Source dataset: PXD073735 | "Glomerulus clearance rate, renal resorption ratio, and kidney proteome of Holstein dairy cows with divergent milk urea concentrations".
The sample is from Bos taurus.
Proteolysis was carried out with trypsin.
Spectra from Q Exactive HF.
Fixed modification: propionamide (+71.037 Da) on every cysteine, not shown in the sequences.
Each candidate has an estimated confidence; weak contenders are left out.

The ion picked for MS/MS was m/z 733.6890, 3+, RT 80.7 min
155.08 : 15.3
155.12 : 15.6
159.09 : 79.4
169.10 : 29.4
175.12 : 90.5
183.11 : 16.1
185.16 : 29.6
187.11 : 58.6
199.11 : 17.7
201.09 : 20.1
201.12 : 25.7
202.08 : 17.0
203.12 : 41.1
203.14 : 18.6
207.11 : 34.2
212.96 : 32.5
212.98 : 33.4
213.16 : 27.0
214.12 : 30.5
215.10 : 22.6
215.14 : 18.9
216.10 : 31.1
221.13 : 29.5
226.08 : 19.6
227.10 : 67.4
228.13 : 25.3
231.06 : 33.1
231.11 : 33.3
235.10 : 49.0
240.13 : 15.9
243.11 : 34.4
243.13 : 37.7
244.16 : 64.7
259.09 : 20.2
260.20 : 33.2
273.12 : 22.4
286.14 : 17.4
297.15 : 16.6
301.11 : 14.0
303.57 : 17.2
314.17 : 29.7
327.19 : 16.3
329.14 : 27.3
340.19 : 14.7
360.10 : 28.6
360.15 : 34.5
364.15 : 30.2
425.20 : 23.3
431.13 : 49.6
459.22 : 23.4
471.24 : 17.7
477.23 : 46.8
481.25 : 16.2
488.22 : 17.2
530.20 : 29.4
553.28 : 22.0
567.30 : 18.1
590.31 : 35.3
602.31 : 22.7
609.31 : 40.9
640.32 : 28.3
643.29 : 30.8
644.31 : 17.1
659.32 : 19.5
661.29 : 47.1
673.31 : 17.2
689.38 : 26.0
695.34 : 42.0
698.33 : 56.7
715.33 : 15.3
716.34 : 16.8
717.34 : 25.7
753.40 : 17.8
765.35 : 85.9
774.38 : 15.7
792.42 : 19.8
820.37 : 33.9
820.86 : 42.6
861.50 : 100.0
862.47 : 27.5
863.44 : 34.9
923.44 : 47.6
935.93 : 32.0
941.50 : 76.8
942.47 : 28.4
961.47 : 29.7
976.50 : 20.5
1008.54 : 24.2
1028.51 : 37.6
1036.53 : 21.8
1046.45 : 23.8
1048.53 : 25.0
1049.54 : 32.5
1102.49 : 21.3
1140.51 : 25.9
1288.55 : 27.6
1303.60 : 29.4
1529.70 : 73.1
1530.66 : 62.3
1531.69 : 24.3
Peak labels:
244.16: y2
644.31: y6
941.50: y9
471.24: y9(2+)
1028.51: y10
695.34: y20(3+)
231.06: b2
360.10: b3
431.13: b4
530.20: b5
643.29: b6
228.13: y4-17(2+)
976.50: y19-17(2+)
159.09: imm(W)
Sequences that fit: {"DDEAVLVGGEWSPSLDGLDPK": "highly likely, 90%"}
PTMs: none
Elemental formula: C96H147N23O36
Error: +3.3 ppm
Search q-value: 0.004
Protein: Cell cycle and apoptosis regulator 2 (CCAR2, A0AAA9T525)
Residues: 354-374